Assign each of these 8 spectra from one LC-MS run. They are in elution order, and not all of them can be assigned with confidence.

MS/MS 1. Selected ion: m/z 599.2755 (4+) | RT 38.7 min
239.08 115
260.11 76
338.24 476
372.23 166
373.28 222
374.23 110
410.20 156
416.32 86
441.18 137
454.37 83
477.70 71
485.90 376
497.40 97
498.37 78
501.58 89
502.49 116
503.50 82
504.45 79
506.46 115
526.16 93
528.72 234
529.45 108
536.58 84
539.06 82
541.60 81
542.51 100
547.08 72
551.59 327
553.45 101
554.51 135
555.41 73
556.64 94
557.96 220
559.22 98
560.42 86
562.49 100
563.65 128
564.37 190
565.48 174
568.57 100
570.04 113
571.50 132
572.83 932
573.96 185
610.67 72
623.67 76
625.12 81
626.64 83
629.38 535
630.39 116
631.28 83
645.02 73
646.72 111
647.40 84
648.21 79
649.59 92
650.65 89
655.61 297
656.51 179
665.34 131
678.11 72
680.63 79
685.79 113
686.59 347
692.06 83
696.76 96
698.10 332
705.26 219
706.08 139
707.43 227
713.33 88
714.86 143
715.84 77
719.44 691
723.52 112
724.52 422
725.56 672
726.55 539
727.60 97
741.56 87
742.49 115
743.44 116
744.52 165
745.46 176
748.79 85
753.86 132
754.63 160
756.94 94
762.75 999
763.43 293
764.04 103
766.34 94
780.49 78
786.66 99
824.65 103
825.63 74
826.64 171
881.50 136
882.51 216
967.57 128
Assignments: 338.24 (y2 +YR) | 745.46 (y5 +YEN[Deamidated]) | 882.51 (y6 +H) | 762.75 (y12^2) | 719.44 (y17^3) | 239.08 (b2 +TH) | 629.38 (b5 +M[Oxidation]QD) | 742.49 (b6 +L) | 707.43 (b12^2) | 756.94 (b13^2 +V) | 686.59 (b17^3) | 724.52 (b6-18) | 967.57 (b8-18) | 630.39 (b5+i)
Proposed sequence: THM[Oxidation]QDLKDVTNNVHYEN[Deamidated]YR
Match confidence: weak, 50%
Competing matches: THM[Oxidation]QDLKDVTN[Deamidated]NVHYENYR, very weak, 25%; THM[Oxidation]QDLKDVTNN[Deamidated]VHYENYR, very weak, 20%
The doubt is over which residue is modified.

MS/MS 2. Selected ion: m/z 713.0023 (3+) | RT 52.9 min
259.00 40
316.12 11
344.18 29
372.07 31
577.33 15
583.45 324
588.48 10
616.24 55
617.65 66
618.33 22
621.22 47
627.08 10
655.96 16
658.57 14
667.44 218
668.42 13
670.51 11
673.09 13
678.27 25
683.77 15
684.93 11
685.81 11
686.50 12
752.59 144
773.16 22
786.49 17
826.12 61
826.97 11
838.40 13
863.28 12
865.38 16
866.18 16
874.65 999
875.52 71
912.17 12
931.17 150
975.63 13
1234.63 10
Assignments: 617.65 (y11^2) | 667.44 (y12^2 +V) | 752.59 (y14^2 +AV) | 826.12 (y15^2 +F) | 874.65 (y16^2 +P) | 583.45 (y16^3) | 931.17 (y17^2 +I) | 621.22 (y17^3) | 259.00 (b2-18) | 372.07 (b3-18) | 616.24 (b5-18)
Proposed sequence: EM[Oxidation]IPFAVVGSDHEYQVN[Deamidated]GK
Match confidence: strong, 85%
Competing matches: EM[Oxidation]IPFAVVGSDHEYQ[Deamidated]VNGK, very weak, 5%
The doubt is over which residue is modified.
Backbone bonds with an ion: 6 of 18

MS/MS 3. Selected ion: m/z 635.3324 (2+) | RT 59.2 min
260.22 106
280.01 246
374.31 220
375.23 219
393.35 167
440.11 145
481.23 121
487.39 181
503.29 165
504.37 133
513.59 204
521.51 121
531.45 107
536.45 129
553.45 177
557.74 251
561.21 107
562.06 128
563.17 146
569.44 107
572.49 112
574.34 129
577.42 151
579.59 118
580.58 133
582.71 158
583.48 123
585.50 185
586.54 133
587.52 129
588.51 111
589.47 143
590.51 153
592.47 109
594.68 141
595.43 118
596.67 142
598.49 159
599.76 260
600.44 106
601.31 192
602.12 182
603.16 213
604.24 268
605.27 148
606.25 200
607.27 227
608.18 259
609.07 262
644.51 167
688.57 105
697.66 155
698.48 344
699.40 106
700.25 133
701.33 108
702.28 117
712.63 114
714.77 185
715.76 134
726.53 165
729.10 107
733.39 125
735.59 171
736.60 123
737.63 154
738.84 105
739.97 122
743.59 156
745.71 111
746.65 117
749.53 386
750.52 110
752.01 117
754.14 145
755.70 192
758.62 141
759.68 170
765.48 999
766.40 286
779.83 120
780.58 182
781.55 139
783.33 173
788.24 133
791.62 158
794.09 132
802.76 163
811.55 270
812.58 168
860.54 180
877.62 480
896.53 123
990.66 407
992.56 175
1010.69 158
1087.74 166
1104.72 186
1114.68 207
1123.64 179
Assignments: 260.22 (y2 +IK) | 374.31 (y3 +N) | 487.39 (y4 +I) | 749.53 (y6 +DF) | 877.62 (y7 +Q) | 990.66 (y8 +L) | 1104.72 (y9 +N) | 393.35 (b3 +[Formyl]-HNL) | 896.53 (b7) | 1123.64 (b9 +NI) | 860.54 (y7-17) | 503.29 (b4-18) | 765.48 (b6-18) | 992.56 (b8-18) | 750.52 (y6+i)
Proposed sequence: [Formyl]-HNLQDFINIK
Match confidence: strong, 85%
Backbone bonds with an ion: 8 of 9
Protein's organism: Rattus norvegicus

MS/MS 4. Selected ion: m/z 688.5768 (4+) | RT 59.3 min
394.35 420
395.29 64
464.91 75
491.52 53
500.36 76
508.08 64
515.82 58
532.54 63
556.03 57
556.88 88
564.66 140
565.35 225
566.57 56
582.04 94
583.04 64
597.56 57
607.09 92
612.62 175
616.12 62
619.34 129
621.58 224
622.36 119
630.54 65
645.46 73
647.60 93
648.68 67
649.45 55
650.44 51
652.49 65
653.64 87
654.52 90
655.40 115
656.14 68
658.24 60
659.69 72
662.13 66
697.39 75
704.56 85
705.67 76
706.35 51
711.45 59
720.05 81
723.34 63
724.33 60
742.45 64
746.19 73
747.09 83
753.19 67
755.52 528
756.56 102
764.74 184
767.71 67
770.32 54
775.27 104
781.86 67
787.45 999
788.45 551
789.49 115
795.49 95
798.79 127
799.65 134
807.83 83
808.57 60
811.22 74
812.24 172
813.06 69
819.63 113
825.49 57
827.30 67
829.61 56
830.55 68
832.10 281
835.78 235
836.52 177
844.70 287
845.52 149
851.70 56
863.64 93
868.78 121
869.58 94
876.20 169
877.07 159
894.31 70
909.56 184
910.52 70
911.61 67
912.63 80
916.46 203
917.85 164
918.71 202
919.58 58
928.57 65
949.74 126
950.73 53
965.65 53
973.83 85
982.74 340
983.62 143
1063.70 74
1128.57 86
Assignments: 619.34 (y5) | 787.45 (y7 +PA) | 394.35 (y7^2) | 916.46 (y8 +E) | 755.52 (y13^2) | 742.45 (b6) | 928.57 (b8 +SV) | 1128.57 (b10 +AE) | 621.58 (b11^2 +I) | 764.74 (b14^2 +TNA) | 844.70 (b15^2 +C[Carbamidomethyl]) | 917.85 (b16^2 +F) | 982.74 (b17^2 +E) | 720.05 (b13-18^2) | 812.24 (y14^2 or b7-17) | 788.45 (y7+i)
Proposed sequence: AYHEQLSVAEITNAC[Carbamidomethyl]FEPANQMVK isolated at M+1
Match confidence: weak, 50%
Competing matches: AYHEQLSVAEITN[Deamidated]AC[Carbamidomethyl]FEPANQMVK, very weak, 35%

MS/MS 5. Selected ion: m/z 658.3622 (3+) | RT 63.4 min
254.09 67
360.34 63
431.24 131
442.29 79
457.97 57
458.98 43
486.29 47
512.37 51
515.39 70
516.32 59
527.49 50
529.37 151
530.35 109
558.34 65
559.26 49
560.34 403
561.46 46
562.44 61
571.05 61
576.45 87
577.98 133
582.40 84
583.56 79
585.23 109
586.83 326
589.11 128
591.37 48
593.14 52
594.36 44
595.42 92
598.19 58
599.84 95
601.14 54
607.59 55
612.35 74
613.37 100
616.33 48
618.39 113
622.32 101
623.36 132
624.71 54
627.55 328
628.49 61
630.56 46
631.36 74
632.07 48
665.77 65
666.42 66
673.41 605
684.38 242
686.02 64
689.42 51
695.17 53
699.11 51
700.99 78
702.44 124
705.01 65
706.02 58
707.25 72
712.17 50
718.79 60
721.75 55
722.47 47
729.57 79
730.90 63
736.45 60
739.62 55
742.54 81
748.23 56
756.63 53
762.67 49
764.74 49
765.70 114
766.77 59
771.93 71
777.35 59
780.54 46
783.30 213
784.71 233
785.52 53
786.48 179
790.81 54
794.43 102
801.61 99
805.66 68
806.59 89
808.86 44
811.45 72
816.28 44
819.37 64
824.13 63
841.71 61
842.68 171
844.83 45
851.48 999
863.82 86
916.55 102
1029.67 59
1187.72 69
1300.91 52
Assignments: 360.34 (y3 +K[Formyl]GK) | 431.24 (y4 +A) | 560.34 (y5 +E) | 673.41 (y6 +I) | 786.48 (y7 +L) | 558.34 (y10^2 +SNQ) | 586.83 (y11^2 +G) | 686.02 (y13^2 +VV) | 729.57 (y14^2 +S) | 851.48 (y16^2 +PF) | 702.44 (b7) | 801.61 (b8 +V) | 1187.72 (b12) | 771.93 (b15^2 +LIE) | 577.98 (y11-18^2) | 627.55 (y12-18^2) | 842.68 (y16-18^2) | 684.38 (b7-18) | 585.23 (b6-18 or b12-18^2) | 794.43 (y15-17^2 or y15-18^2) | 561.46 (y5+i)
Proposed sequence: ASIPFSVVGSNQLIEAK[Formyl]GK
Match confidence: strong, 90%
Backbone bonds with an ion: 11 of 18

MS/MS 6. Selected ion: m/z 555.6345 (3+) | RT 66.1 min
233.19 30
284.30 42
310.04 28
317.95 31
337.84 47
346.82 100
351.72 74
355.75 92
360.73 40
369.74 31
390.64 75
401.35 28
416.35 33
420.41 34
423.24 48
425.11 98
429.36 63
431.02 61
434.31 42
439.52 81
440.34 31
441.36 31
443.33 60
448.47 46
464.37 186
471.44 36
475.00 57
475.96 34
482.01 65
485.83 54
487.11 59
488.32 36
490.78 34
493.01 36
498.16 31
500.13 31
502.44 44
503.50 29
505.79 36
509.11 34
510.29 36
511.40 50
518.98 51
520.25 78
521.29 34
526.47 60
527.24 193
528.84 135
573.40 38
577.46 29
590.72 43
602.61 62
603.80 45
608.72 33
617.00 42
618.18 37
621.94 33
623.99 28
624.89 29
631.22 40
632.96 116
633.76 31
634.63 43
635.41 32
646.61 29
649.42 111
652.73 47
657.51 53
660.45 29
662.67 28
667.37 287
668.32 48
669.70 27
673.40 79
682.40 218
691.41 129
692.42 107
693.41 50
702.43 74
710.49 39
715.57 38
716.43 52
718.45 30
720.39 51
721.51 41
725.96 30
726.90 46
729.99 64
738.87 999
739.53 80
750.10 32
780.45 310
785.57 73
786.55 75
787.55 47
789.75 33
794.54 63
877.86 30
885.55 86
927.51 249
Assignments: 423.24 (y3 +LYK) | 667.37 (y5 +T[Formyl]D) | 780.45 (y6 +L) | 927.51 (y7 +F) | 464.37 (y7^2) | 632.96 (y10^2 +HSL) | 682.40 (y11^2 +V) | 738.87 (y12^2 +L) | 401.35 (b4) | 885.55 (b8) | 649.42 (y5-18) | 668.32 (y5+i)
Proposed sequence: STLVHSLFLT[Formyl]DLYK
Match confidence: strong, 85%
Backbone bonds with an ion: 7 of 13

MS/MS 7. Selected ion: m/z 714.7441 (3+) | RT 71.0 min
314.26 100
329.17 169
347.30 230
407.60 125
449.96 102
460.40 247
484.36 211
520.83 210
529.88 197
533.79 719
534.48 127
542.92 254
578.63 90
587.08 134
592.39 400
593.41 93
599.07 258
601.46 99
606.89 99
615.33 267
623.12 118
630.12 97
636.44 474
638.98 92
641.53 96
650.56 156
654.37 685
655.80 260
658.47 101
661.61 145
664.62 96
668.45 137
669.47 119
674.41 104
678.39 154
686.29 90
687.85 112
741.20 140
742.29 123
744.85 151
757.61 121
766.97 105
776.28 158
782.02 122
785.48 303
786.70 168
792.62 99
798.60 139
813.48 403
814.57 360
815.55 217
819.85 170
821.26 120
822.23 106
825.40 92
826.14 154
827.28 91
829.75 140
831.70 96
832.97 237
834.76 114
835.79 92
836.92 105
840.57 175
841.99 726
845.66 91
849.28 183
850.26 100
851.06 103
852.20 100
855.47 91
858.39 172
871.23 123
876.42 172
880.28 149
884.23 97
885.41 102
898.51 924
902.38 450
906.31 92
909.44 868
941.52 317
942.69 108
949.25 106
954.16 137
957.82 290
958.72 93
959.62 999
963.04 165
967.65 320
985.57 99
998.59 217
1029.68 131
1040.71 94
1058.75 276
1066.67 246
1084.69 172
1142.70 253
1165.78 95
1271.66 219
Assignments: 347.30 (y3 +EAK) | 460.40 (y4 +I) | 902.38 (y8) | 959.62 (y9 +G) | 1058.75 (y10 +V) | 529.88 (y10^2) | 623.12 (y12^2 +SV) | 654.37 (b6) | 449.96 (b8^2 +PF) | 985.57 (b9 +S) | 1084.69 (b10 +V) | 542.92 (b10^2) | 592.39 (b11^2 +V) | 664.62 (b13^2 +GS) | 785.48 (b15^2 +NQ) | 841.99 (b16^2 +L) | 963.04 (b18^2 +IE) | 998.59 (b19^2 +A) | 636.44 (b6-18) | 967.65 (b9-18) | 898.51 (b17^2 or b8)
Proposed sequence: LLKAS[Formyl]IPFSVVGSNQLIEAK
Match confidence: weak, 45%
Competing matches: [Formyl]-LLKASIPFSVVGSNQLIEAK, very weak, 30%; LLK[Formyl]ASIPFSVVGSNQLIEAK, very weak, 10%
The doubt is over which residue is modified.

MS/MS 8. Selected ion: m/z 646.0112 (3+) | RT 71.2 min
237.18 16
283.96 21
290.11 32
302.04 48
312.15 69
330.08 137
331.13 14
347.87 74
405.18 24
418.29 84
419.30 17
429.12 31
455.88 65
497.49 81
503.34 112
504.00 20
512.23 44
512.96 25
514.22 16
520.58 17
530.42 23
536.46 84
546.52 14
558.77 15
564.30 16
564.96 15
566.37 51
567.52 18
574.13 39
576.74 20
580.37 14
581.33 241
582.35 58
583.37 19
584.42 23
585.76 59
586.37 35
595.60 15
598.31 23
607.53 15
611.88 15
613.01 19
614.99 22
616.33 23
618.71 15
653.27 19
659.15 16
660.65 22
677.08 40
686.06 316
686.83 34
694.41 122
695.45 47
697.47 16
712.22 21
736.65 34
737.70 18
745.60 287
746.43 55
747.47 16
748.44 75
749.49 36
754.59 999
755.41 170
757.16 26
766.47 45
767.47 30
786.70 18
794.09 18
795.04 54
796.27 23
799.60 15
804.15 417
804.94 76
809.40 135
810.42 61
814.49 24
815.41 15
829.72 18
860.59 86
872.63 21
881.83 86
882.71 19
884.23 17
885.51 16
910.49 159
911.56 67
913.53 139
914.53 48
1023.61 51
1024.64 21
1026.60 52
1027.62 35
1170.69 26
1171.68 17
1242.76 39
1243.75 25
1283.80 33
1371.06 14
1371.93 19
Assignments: 290.11 (y2 +DR) | 418.29 (y3 +K) | 581.33 (y4 +Y) | 694.41 (y5 +L) | 347.87 (y5^2) | 809.40 (y6 +D) | 910.49 (y7 +T) | 455.88 (y7^2) | 1023.61 (y8 +L) | 512.23 (y8^2) | 1170.69 (y9 +F) | 585.76 (y9^2) | 1283.80 (y10 +L) | 686.06 (y11^2 +S) | 754.59 (y12^2 +H) | 804.15 (y13^2 +V) | 536.46 (y13^3) | 860.59 (y14^2 +L) | 330.08 (b3 +[Formyl]-STL) | 566.37 (b5 +VH) | 766.47 (b7 +SL) | 913.53 (b8 +F) | 1026.60 (b9 +L) | 1242.76 (b11 +TD) | 881.83 (b15^2) | 745.60 (y12-18^2) | 497.49 (y12-18^3) | 312.15 (b3-18) | 748.44 (b7-18) | 503.34 (y8-18^2 or y12^3) | 419.30 (y3+i) | 567.52 (b5+i) | 582.35 (y4+i) | 695.45 (y5+i) | 749.49 (b7-18+i) | 810.42 (y6+i) | 911.56 (y7+i) | 914.53 (b8+i) | 1024.64 (y8+i) | 1027.62 (b9+i) | 1171.68 (y9+i) | 1243.75 (b11+i)
Proposed sequence: [Formyl]-STLVHSLFLTDLYKDR
Match confidence: moderate, 80%
Competing matches: S[Formyl]TLVHSLFLTDLYKDR, very weak, 5%
The doubt is over which residue is modified.

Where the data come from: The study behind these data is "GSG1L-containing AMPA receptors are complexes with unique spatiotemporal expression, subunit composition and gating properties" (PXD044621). The sample material stems from Rattus norvegicus. Recorded for this sample: material: brain membranes; extract: affinity purified protein complexes, in-gel tryptic digest. Proteins were subjected to digestion with trypsin. These spectra were measured on LTQ Orbitrap Elite. Fragment m/z values are accurate only to about 0.5.